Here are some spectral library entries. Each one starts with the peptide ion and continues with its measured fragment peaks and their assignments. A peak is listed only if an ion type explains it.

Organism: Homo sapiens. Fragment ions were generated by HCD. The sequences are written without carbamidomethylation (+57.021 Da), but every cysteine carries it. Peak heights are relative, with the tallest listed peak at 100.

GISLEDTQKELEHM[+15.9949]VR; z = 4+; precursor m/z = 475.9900
143.119 <100> <a2>
171.114 <23> <b2>
173.130 <45> <int(IS-CO)>
201.125 <17> <int(IS)>
258.147 <3> <b3>
279.646 <2> <y4 2+>
330.169 <3> <int(SLE)>
467.898 <2> <y11 3+>
471.491 <12> <precursor-H2O 4+>
471.742 <8> <precursor-NH3 4+>
510.916 <10> <y12 3+>
548.610 <13> <y13 3+>
558.286 <3> <y4>
577.621 <87> <y14 3+>
643.831 <4> <y10 2+>
687.326 <3> <y5>
701.348 <15> <y11 2+>
733.868 <6> <y12-CH4SO 2+>
756.863 <5> <y12-H2O 2+>
757.364 <6> <y12-H2O 2+ 13C>
765.869 <34> <y12 2+>
800.413 <2> <y6>
P(correct): 90%

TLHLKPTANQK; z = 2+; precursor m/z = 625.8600
110.071 <29> <imm. H>
129.102 <7> <y1-H2O>
147.113 <4> <y1>
187.144 <9> <a2>
223.154 <8> <int(LH-CO)>
251.150 <30> <int(LH)>
258.145 <3> <y2-NH3>
334.187 <6> <b3-H2O>
352.197 <73> <b3>
379.243 <4> <int(HLK)>
389.212 <8> <y3>
437.286 <5> <a4>
460.251 <7> <y4>
465.283 <28> <b4>
510.284 <15> <y9-NH3 2+>
518.798 <100> <y9 2+>
593.375 <8> <b5>
616.858 <6> <precursor-H2O 2+>
617.352 <25> <precursor-NH3 2+>
641.329 <14> <y6-NH3>
658.350 <77> <y6>
769.428 <6> <y7-NH3>
786.448 <53> <y7>
899.526 <39> <y8>
P(correct): 90%

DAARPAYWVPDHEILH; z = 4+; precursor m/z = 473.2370
110.071 <31> <imm. H>
136.076 <55> <imm. Y>
156.077 <62> <y1>
159.076 <79> <a2>
159.091 <60> <imm. W>
187.071 <24> <b2>
269.160 <11> <y2>
324.676 <21> <y5 2+>
350.147 <17> <int(YW)>
414.209 <10> <b4>
421.710 <16> <y7-H2O 2+>
430.716 <100> <y7 2+>
479.188 <20> <int(PDHE)>
480.251 <19> <y8 2+>
493.277 <11> <y4-H2O>
511.287 <9> <y4>
554.303 <12> <a6>
564.284 <11> <b10 2+>
568.626 <10> <y14 3+>
568.960 <12> <y14 3+ 13C>
582.299 <40> <b6>
592.272 <34> <int(PDHEI)>
648.345 <24> <y5>
705.354 <39> <int(PDHEIL)>
763.370 <11> <y6>
860.424 <71> <y7>
931.439 <12> <b8>
P(correct): 99%